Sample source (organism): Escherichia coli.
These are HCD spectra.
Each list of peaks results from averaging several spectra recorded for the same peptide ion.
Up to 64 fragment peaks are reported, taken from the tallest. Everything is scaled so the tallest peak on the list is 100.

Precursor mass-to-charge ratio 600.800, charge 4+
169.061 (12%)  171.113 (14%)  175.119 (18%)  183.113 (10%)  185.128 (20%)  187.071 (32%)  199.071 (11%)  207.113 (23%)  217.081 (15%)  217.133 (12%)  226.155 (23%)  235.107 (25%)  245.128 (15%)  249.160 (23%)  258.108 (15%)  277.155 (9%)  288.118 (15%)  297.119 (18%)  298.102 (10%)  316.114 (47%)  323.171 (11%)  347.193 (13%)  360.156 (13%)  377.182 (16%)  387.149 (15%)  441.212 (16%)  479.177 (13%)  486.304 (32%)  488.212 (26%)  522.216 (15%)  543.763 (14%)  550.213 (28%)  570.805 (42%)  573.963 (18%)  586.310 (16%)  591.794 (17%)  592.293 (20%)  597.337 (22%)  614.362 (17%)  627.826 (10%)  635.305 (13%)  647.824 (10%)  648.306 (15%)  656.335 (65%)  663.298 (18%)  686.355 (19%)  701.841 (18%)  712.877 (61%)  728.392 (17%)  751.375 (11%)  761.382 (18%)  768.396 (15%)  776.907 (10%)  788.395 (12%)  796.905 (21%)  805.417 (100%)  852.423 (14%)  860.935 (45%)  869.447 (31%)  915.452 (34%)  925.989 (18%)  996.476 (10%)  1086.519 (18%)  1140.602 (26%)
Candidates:
1. AN(deam)EAYLQGQLGNPKGEDQPNKK (prob. 0.99)
Molecular formula: C102H162N30O37
Protein match: Fructose-bisphosphate aldolase class 2 (fbaA, P0AB71)
Protein positions: 306-327
Stretches of unproven order: A1-N2, P13-K14, G15-D17, P19-K22
Labelled peaks:
169.061 (12%)(b2-H2O)  171.113 (14%)(int. LG)  175.119 (18%)(none)  183.113 (10%)(none)  185.128 (20%)(none)  187.071 (32%)(b2)  199.071 (11%)(none)  207.113 (23%)(int. AY-CO)  217.081 (15%)(none)  217.133 (12%)(none)  226.155 (23%)(int. PK)  235.107 (25%)(int. AY)  245.128 (15%)(none)  249.160 (23%)(int. YL-CO)  258.108 (15%)(none)  277.155 (9%)(int. YL)  288.118 (15%)(a3)  297.119 (18%)(none)  298.102 (10%)(b3-H2O)  316.114 (47%)(b3)  323.171 (11%)(none)  347.193 (13%)(none)  360.156 (13%)(none)  377.182 (16%)(none)  387.149 (15%)(b4)  441.212 (16%)(none)  479.177 (13%)(int. N(deam)EAY)  486.304 (32%)(y4)  488.212 (26%)(none)  522.216 (15%)(a5)  543.763 (14%)(none)  550.213 (28%)(b5)  570.805 (42%)(y10^2)  573.963 (18%)(none)  586.310 (16%)(none)  591.794 (17%)(none)  592.293 (20%)(none)  597.337 (22%)(y5-NH3)  614.362 (17%)(y5)  627.826 (10%)(y11^2)  635.305 (13%)(a6)  647.824 (10%)(y12-NH3^2)  648.306 (15%)(none)  656.335 (65%)(y12^2)  663.298 (18%)(b6)  686.355 (19%)(none)  701.841 (18%)(none)  712.877 (61%)(y13^2)  728.392 (17%)(none)  751.375 (11%)(none)  761.382 (18%)(none)  768.396 (15%)(y14-NH3^2)  776.907 (10%)(y14^2)  788.395 (12%)(none)  796.905 (21%)(y15-NH3^2)  805.417 (100%)(y15^2)  852.423 (14%)(none)  860.935 (45%)(y16-NH3^2)  869.447 (31%)(y16^2)  915.452 (34%)(y8)  925.989 (18%)(y17^2)  996.476 (10%)(none)  1086.519 (18%)(none)  1140.602 (26%)(y10)